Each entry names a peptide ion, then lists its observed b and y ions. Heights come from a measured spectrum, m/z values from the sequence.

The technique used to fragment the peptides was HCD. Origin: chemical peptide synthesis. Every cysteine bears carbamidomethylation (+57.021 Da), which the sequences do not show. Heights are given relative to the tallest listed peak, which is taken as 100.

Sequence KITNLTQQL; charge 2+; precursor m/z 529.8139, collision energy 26
132.102: 37% "y1" | 242.186: 15% "b2" | 260.160: 64% "y2" | 285.684: 1% "b5(2+)" | 336.208: 17% "b6(2+)" | 343.234: 21% "b3" |
388.219: 13% "y3" | 400.237: 21% "b7(2+)" | 457.277: 16% "b4" | 464.267: 35% "b8(2+)" | 489.267: 21% "y4" | 570.361: 89% "b5" |
602.351: 5% "y5" | 671.409: 72% "b6" | 716.394: 3% "y6" | 799.467: 100% "b7" | 817.441: 5% "y7" | 927.526: 46% "b8"

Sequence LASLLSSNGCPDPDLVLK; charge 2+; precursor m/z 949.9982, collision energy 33
147.113: 12% "y1" | 185.128: 21% "b2" | 260.197: 20% "y2" | 272.160: 46% "b3" | 359.265: 9% "y3" | 385.245: 27% "b4" |
472.349: 17% "y4" | 498.329: 7% "b5" | 585.361: 3% "b6" | 587.376: 2% "y5" | 684.429: 100% "y6" | 843.457: 5% "b9" |
896.509: 50% "y8" | 1056.539: 8% "y9" | 1113.561: 22% "y10" | 1227.604: 15% "y11" | 1314.636: 19% "y12" | 1401.668: 47% "y13" |
1514.752: 12% "y14"

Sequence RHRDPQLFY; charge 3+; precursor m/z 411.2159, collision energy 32
182.081: 46% "y1" | 283.151: 57% "b4(2+)" | 294.167: 3% "b2" | 329.150: 6% "y2" | 331.678: 9% "b5(2+)" | 395.707: 100% "b6(2+)" |
450.268: 3% "b3" | 452.249: 36% "b7(2+)" | 525.783: 12% "b8(2+)" | 565.295: 17% "b4" | 662.348: 1% "b5" | 790.407: 3% "b6" |
903.491: 2% "b7"

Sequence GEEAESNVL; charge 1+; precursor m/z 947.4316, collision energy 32
187.071: 100% "b2" | 231.170: 21% "y2" | 316.114: 78% "b3" | 387.151: 40% "b4" | 516.194: 39% "b5" | 717.269: 27% "b7" |
816.337: 53% "b8"

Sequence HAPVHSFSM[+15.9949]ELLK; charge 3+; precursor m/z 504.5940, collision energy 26
147.113: 33% "y1" | 209.103: 70% "b2" | 260.197: 16% "y2" | 271.645: 100% "b5(2+)" | 306.156: 13% "b3" | 315.161: 66% "b6(2+)" |
373.281: 8% "y3" | 388.696: 8% "b7(2+)" | 405.224: 62% "b4" | 432.212: 9% "b8(2+)" | 485.749: 3% "y8(2+)" | 502.324: 2% "y4" |
505.729: 4% "b9(2+)" | 542.283: 17% "b5" | 554.279: 24% "y9(2+)" | 570.251: 84% "b10(2+)" | 626.793: 47% "b11(2+)" | 629.315: 2% "b6" |
652.339: 60% "y11(2+)" | 683.335: 14% "b12(2+)" | 687.858: 37% "y12(2+)" | 736.391: 42% "y6" | 883.459: 33% "y7" | 970.491: 62% "y8"

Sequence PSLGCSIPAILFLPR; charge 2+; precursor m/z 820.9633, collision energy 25
175.119: 5% "y1" | 185.092: 9% "b2" | 272.172: 7% "y2" | 355.198: 6% "b4" | 385.256: 8% "y3" | 515.228: 7% "b5" |
645.408: 10% "y5" | 715.344: 39% "b7" | 926.582: 100% "y8" | 1109.602: 8% "b11" | 1343.750: 12% "y12"

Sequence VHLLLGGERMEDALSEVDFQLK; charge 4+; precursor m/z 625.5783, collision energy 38
147.113: 16% "y1" | 237.135: 100% "b2" | 260.197: 21% "y2" | 350.219: 80% "b3" | 388.255: 10% "y3" | 463.303: 27% "b4" |
488.290: 3% "b9(2+)" | 535.324: 32% "y4" | 576.387: 19% "b5" | 618.332: 3% "b11(2+)" | 650.351: 59% "y5" | 675.845: 45% "b12(2+)" |
711.364: 45% "b13(2+)" | 749.419: 45% "y6" | 878.462: 13% "y7" | 965.494: 27% "y8" | 1421.721: 4% "b13"

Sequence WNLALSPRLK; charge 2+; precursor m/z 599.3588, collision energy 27
147.113: 3% "y1" | 260.197: 2% "y2" | 301.130: 95% "b2" | 357.237: 1% "y6(2+)" | 392.756: 2% "y7(2+)" | 414.214: 45% "b3" |
416.298: 1% "y3" | 449.298: 23% "y8(2+)" | 485.251: 24% "b4" | 506.319: 18% "y9(2+)" | 513.351: 29% "y4" | 526.306: 1% "b9(2+)" |
598.335: 10% "b5" | 600.383: 81% "y5" | 685.367: 3% "b6" | 713.467: 84% "y6" | 784.504: 100% "y7" | 897.588: 70% "y8" |
938.521: 1% "b8" | 1011.631: 16% "y9" | 1051.605: 3% "b9"

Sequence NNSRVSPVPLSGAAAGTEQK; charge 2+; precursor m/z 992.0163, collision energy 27
275.171: 36% "y2" | 562.283: 20% "y5" | 633.320: 14% "y6" | 658.327: 16% "b6" | 704.357: 15% "y7" | 832.416: 13% "y9" |
854.448: 100% "b8" | 918.964: 17% "b19(2+)" | 919.448: 29% "y10" | 1064.585: 23% "b10" | 1129.585: 60% "y12" | 1208.638: 12% "b12" |
1279.675: 13% "b13" | 1325.706: 14% "y14" | 1350.712: 18% "b14" | 1412.738: 15% "y15" | 1421.750: 25% "b15" | 1708.861: 36% "b18"

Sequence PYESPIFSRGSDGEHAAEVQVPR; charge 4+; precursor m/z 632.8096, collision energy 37
175.119: 27% "y1" | 261.123: 36% "b2" | 272.172: 25% "y2" | 371.240: 10% "y3" | 390.166: 17% "b3" | 477.198: 9% "b4" |
499.299: 22% "y4" | 503.775: 17% "y9(2+)" | 553.918: 5% "b15(3+)" | 596.807: 8% "y11(2+)" | 598.367: 34% "y5" | 654.321: 7% "y12(2+)" |
677.313: 5% "b19(3+)" | 684.680: 23% "y19(3+)" | 697.323: 5% "b13(2+)" | 713.691: 18% "y20(3+)" | 727.410: 43% "y6" | 756.705: 7% "y21(3+)" |
761.844: 11% "b14(2+)" | 798.447: 100% "y7" | 834.403: 6% "b7" | 869.484: 73% "y8" | 921.448: 13% "y17(2+)" | 1026.516: 24% "y19(2+)" |
1070.032: 13% "y20(2+)" | 1134.554: 10% "y21(2+)" | 1134.558: 10% "b10" | 1192.607: 8% "y11"

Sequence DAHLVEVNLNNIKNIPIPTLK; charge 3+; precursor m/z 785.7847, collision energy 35
147.113: 16% "y1" | 187.071: 1% "b2" | 260.197: 21% "y2" | 324.130: 100% "b3" | 334.721: 1% "y6(2+)" | 361.245: 7% "y3" |
382.701: 1% "b7(2+)" | 437.214: 37% "b4" | 439.722: 2% "b8(2+)" | 458.297: 72% "y4" | 496.264: 2% "b9(2+)" | 512.332: 2% "y9(2+)" |
536.283: 16% "b5" | 553.285: 1% "b10(2+)" | 568.874: 1% "y10(2+)" | 571.381: 2% "y5" | 610.307: 3% "b11(2+)" | 625.895: 1% "y11(2+)" |
665.325: 12% "b6" | 666.849: 1% "b12(2+)" | 668.434: 23% "y6" | 682.917: 1% "y12(2+)" | 730.896: 1% "b13(2+)" | 739.459: 1% "y13(2+)" |
764.394: 7% "b7" | 781.518: 4% "y7" | 787.918: 4% "b14(2+)" | 796.480: 2% "y14(2+)" | 844.460: 3% "b15(2+)" | 846.014: 2% "y15(2+)" |
878.437: 7% "b8" | 892.986: 1% "b16(2+)" | 895.561: 7% "y8" | 910.536: 4% "y16(2+)" | 949.528: 1% "b17(2+)" | 960.070: 5% "y17(2+)" |
991.521: 3% "b9" | 1016.612: 3% "y18(2+)" | 1023.656: 7% "y9" | 1105.564: 2% "b10" | 1136.740: 1% "y10" | 1219.607: 1% "b11" |
1250.783: 1% "y11"

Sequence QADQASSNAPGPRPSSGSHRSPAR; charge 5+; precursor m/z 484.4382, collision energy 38
175.119: 15% "y1" | 200.103: 4% "b2" | 315.130: 13% "b3" | 362.204: 3% "y6(2+)" | 430.241: 10% "y4" | 443.188: 9% "b4" |
464.580: 9% "y13(3+)" | 483.587: 32% "y14(3+)" | 514.226: 7% "b5" | 515.938: 100% "y15(3+)" | 539.617: 14% "y16(3+)" | 569.789: 20% "y11(2+)" |
577.631: 17% "y17(3+)" | 606.642: 18% "y18(3+)" | 635.653: 10% "y19(3+)" | 773.403: 3% "y15(2+)" | 1122.529: 3% "b23(2+)"

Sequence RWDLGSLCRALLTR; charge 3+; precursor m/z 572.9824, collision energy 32
175.119: 39% "y1" | 276.167: 6% "y2" | 343.188: 3% "b2" | 358.180: 1% "b6(2+)" | 365.240: 4% "y6(2+)" | 389.251: 10% "y3" |
445.255: 2% "y7(2+)" | 458.215: 46% "b3" | 502.335: 12% "y4" | 571.299: 5% "b4" | 608.306: 6% "b10(2+)" | 628.320: 7% "b5" |
630.366: 100% "y11(2+)" | 664.848: 16% "b11(2+)" | 687.880: 21% "y12(2+)" | 715.352: 18% "b6" | 721.390: 25% "b12(2+)" | 771.914: 27% "b13(2+)" |
780.919: 43% "y13(2+)" | 828.436: 12% "b7" | 988.467: 2% "b8"